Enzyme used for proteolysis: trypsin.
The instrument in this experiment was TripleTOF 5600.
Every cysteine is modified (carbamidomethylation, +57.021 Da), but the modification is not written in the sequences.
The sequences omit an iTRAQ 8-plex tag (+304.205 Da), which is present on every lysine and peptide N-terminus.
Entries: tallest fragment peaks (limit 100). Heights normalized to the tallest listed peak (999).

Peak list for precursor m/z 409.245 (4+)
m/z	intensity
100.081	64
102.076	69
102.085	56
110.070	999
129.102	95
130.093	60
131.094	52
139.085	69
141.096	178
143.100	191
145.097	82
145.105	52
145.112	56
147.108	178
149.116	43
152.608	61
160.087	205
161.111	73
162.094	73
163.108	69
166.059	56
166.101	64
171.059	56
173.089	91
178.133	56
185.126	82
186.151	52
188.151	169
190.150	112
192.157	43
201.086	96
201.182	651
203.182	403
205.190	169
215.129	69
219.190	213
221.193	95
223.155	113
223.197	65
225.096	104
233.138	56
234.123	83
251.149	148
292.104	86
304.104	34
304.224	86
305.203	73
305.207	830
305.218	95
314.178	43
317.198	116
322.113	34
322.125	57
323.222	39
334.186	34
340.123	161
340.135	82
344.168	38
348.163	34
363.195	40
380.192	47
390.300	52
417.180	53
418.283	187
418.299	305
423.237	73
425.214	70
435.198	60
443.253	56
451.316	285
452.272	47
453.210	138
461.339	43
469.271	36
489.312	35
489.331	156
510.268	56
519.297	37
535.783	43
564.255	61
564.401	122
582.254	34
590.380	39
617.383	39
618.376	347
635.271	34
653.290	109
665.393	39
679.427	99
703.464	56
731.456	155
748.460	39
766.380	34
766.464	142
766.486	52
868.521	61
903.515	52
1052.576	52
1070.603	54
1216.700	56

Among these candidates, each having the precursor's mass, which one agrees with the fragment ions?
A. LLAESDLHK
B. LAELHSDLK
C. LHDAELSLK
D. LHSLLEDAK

B - LAELHSDLK. Matches among the b and y ions: 6 for A, 13 for B, 5 for C and 3 for D.

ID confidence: 99%
What each peak is: immonium H 110.07; int(HSD-H2O) 322.11; int(HSD) 340.12; int(ELH) 380.19; a1+ 390.30; b1+ 418.30; y5-H2O++ 443.25; y1+ 451.32; y5++ 452.27; int(LHSD) 453.21; a2+ 461.34; b6-H2O++ 469.27; b2+ 489.33; b7++ 535.78; y2+ 564.40; a3+ 590.38; b3+ 618.38; y3+ 679.43; a4+ 703.46; b4+ 731.46; y4-H2O+ 748.46; y4+ 766.46; b5+ 868.52; y5+ 903.52; b7-H2O+ 1052.58; y8+ 1216.70